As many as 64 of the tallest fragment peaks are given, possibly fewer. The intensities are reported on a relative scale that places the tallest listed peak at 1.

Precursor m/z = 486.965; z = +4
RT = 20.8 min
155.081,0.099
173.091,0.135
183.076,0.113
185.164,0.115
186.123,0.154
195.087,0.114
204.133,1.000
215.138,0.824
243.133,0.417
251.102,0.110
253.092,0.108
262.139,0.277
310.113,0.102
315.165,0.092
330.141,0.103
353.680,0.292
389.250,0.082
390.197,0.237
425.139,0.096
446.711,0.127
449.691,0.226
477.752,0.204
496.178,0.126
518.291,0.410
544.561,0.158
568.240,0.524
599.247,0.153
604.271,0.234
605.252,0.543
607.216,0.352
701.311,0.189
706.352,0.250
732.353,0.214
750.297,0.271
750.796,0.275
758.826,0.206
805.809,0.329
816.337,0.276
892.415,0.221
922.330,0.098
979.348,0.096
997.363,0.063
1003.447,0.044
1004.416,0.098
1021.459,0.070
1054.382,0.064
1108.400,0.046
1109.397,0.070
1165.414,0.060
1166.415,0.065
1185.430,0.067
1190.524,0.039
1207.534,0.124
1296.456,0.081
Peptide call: IEADDGHWEGEGMKADGK - 0.99
Formula: C81H121N23O31S
Calculated monoisotopic mass: 1943.8320 Da
Bond coverage: 11 of 17
Precursor neutral mass: 1943.831 Da
Order not fixed by the main ion series: I1-E2, G6-H7, G10-E11, G12-M13, A15-D16, G17-K18
Ion assignments:
155.081,0.099 <?>
173.091,0.135 <?>
183.076,0.113 <?>
185.164,0.115 <?>
186.123,0.154 <y2-H2O>
195.087,0.114 <int GH>
204.133,1.000 <y2>
215.138,0.824 <a2>
243.133,0.417 <b2>
251.102,0.110 <?>
253.092,0.108 <?>
262.139,0.277 <?>
310.113,0.102 <int DGH>
315.165,0.092 <int KAD>
330.141,0.103 <?>
353.680,0.292 <y7++>
389.250,0.082 <?>
390.197,0.237 <y4>
425.139,0.096 <int DDGH>
446.711,0.127 <y9++>
449.691,0.226 <?>
477.752,0.204 <?>
496.178,0.126 <?>
518.291,0.410 <y5>
544.561,0.158 <y15+++>
568.240,0.524 <y16+++>
599.247,0.153 <?>
604.271,0.234 <y11++>
605.252,0.543 <?>
607.216,0.352 <?>
701.311,0.189 <y13++>
706.352,0.250 <y7>
732.353,0.214 <?>
750.297,0.271 <?>
750.796,0.275 <?>
758.826,0.206 <y14++>
805.809,0.329 <?>
816.337,0.276 <y15++>
892.415,0.221 <y9>
922.330,0.098 <?>
979.348,0.096 <?>
997.363,0.063 <?>
1003.447,0.044 <y10-H2O>
1004.416,0.098 <?>
1021.459,0.070 <y10>
1054.382,0.064 <?>
1108.400,0.046 <?>
1109.397,0.070 <?>
1165.414,0.060 <?>
1166.415,0.065 <?>
1185.430,0.067 <?>
1190.524,0.039 <?>
1207.534,0.124 <y11>
1296.456,0.081 <?>

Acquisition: The peptides result from digestion with trypsin. Fragmentation by HCD; spectra measured on Orbitrap Fusion Lumos.